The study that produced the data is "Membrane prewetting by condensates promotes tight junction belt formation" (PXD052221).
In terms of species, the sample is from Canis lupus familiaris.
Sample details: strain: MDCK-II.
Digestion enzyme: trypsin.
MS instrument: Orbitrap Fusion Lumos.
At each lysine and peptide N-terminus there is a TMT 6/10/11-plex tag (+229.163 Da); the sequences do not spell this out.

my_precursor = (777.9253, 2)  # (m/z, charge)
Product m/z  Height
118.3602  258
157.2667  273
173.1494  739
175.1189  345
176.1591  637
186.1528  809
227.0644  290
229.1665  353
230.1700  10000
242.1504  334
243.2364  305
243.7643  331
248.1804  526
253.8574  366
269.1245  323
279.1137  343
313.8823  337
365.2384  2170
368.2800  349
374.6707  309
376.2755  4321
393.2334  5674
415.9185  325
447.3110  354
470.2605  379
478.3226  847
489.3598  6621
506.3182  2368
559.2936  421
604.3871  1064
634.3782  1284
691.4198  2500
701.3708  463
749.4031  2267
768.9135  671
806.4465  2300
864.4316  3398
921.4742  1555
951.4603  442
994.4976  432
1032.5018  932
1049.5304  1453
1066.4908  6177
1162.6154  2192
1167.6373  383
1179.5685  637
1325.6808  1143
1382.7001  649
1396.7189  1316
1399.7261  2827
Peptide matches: {"YLQDDSDIK": "confident, 99%"}
Modified residues: only the fixed ones
Calculated monoisotopic mass: 1553.8343 Da
Precursor error: +1.1 ppm
Bond coverage: 8 of 8
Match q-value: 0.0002
Neutral mass: 1553.836 Da
Order not fixed by the main ion series: none
Peak assignments: [(230.1700, "whole tag"), (242.1504, "int(LQ)"), (365.2384, "a1"), (376.2755, "y1"), (393.2334, "b1"), (478.3226, "a2"), (489.3598, "y2"), (506.3182, "b2"), (604.3871, "y3"), (634.3782, "b3"), (691.4198, "y4"), (749.4031, "b4"), (768.9135, "parent-H2O^2+"), (806.4465, "y5"), (864.4316, "b5"), (921.4742, "y6"), (951.4603, "b6"), (1032.5018, "y7-NH3"), (1049.5304, "y7"), (1066.4908, "b7"), (1162.6154, "y8"), (1179.5685, "b8")]